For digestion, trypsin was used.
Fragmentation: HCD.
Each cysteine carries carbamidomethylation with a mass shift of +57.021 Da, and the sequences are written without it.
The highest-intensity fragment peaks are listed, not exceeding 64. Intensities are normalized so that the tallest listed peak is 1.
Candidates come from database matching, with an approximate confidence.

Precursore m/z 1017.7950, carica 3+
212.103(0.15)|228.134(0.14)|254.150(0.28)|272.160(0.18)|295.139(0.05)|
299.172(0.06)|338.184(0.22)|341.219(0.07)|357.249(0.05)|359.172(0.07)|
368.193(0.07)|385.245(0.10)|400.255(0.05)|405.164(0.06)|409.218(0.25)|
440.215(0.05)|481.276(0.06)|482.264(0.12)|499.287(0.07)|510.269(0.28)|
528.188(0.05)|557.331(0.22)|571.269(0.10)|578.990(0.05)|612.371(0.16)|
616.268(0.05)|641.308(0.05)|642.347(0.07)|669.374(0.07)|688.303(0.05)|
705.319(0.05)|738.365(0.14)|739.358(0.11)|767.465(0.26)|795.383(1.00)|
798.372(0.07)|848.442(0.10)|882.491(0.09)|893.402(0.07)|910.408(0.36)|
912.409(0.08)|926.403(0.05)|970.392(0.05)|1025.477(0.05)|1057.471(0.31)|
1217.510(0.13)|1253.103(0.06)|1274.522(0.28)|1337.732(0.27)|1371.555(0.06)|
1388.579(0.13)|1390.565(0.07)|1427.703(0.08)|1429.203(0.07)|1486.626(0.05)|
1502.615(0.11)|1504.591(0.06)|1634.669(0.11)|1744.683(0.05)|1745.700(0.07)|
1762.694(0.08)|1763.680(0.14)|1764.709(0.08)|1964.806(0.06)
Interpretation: ASIINISSTMASIEMNNGCFDGPMTAYR (0.99)
Molecular formula: C127H203N35O44S4
Mass error: +0.8 ppm
Intensity explained: 59%
Bonds covered: 17 of 27
Measured neutral mass: 3050.363 Da
Peak assignments: 228.134: internal IN; 254.150: b3-H2O; 272.160: b3; 338.184: y2; 341.219: internal IIN; 357.249: a4; 385.245: b4; 409.218: y3; 481.276: b5-H2O; 482.264: b5-NH3; 499.287: b5; 510.269: y4; 612.371: b6; 641.308: y5; 738.365: y6; 795.383: y7; 910.408: y8; 1057.471: y9; 1217.510: y10; 1274.522: y11; 1371.555: y12-NH3; 1388.579: y12; 1502.615: y13; 1744.683: y15-H2O; 1745.700: y15-H2O M+1; 1762.694: y15